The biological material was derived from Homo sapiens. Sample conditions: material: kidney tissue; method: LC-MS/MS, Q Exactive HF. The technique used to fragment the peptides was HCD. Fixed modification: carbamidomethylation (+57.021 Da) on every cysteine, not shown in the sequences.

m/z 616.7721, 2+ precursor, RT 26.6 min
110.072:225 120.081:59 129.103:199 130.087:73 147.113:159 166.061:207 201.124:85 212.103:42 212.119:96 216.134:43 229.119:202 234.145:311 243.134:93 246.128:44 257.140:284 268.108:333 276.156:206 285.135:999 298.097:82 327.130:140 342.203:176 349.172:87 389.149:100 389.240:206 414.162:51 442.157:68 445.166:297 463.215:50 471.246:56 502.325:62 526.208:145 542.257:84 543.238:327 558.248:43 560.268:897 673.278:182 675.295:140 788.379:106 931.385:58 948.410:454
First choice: FHCIDPNDSK [99%]
Chemical formula: C52H77N15O18S | Calculated monoisotopic mass: 1231.5292 Da | Error: +0.4 ppm | Bond coverage: 9 of 9 | Protein's organism: Homo sapiens | Measured neutral mass: 1231.530 Da
Assigned peaks: 110.072 imm H, 120.081 imm F, 129.103 y1-H2O, 130.087 y1-NH3, 147.113 y1, 201.124 internal-ID-CO, 212.103 internal-PN, 216.134 y2-H2O, 229.119 internal-ID, 234.145 y2, 257.140 a2, 285.135 b2, 298.097 internal-HC, 327.130 internal-DPN, 349.172 y3, 389.149 internal-CID, 414.162 internal-PNDS, 442.157 internal-DPND, 445.166 b3, 463.215 y4, 526.208 internal-HCID, 542.257 y5-H2O, 543.238 y9(2+), 558.248 b4, 560.268 y5, 673.278 b5, 675.295 y6, 788.379 y7, 931.385 y8-NH3, 948.410 y8